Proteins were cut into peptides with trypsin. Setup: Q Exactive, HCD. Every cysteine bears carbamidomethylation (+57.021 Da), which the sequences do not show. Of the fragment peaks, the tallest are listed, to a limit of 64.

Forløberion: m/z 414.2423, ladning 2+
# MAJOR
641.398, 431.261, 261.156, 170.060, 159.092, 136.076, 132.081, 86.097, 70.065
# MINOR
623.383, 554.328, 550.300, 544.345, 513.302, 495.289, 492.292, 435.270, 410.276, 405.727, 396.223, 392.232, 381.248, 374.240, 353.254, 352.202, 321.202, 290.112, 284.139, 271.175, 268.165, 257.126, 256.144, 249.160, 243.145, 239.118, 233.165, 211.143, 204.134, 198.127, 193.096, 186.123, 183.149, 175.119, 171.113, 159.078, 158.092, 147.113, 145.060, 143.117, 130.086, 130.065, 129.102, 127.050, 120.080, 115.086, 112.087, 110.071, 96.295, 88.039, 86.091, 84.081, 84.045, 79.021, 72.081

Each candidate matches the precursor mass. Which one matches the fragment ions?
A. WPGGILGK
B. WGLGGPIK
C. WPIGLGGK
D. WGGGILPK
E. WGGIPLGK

Selected: C, WPIGLGGK. Matched b and y ions by option: 6 for A, 3 for B, 9 for C, 3 for D and 4 for E.

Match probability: 0.99
Peak annotations:
imm. P 70.065
imm. K-NH3 84.081
imm. L/I 86.097
y1-H2O 129.102
y1-NH3 130.086
internal IG-CO 143.117
y1 147.113
imm. W 159.092
internal IG 171.113
internal PI-CO 183.149
y2-H2O 186.123
y2 204.134
internal PI 211.143
y3-H2O 243.145
a2 256.144
y3 261.156
internal PIG 268.165
b2 284.139
y7++ 321.202
y4 374.240
internal PIGL 381.248
parent-NH3++ 405.727
y5 431.261
internal PIGLGG 495.289
y6 544.345
y7 641.398